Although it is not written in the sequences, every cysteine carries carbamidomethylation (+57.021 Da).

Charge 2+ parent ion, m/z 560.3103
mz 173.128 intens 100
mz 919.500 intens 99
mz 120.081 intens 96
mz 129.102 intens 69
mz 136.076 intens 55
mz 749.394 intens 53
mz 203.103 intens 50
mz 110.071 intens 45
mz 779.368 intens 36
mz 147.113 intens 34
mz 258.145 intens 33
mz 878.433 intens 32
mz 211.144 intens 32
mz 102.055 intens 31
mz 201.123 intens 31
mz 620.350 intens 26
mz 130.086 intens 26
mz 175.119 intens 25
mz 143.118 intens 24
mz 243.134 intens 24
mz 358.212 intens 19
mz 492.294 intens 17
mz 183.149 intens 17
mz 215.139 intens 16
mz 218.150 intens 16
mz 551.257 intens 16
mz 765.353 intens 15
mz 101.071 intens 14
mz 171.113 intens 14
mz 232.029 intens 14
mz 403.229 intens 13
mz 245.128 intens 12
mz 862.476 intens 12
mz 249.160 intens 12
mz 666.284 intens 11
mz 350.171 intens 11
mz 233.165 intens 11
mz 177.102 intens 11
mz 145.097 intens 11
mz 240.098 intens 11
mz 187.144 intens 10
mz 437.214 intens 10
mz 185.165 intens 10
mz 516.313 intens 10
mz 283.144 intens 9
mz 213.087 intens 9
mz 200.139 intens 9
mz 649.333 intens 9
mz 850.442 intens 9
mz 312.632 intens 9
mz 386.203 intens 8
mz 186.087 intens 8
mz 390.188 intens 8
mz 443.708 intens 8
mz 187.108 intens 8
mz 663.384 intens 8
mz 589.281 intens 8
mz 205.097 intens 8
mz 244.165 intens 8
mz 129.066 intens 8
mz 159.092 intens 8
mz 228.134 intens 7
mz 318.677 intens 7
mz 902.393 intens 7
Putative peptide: SLGLEQGFLR (low, 50%); alternatively SLGIEQGFLR (low, 50%)
Observed mass: 1118.606 Da
Peak labels (first sequence): Q immonium 101.071 | E immonium 102.055 | F immonium 120.081 | a2 173.128 | y1 175.119 | b2 201.123 | b3 258.145 | y4 492.294 | y5 620.350 | y6 749.394 | y7 862.476 | y8 919.500

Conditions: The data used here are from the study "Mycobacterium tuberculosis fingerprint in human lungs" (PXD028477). The study's record names Homo sapiens and Mycobacterium tuberculosis H37Rv. Proteins were proteolysed with trypsin. Acquired on Q Exactive HF-X.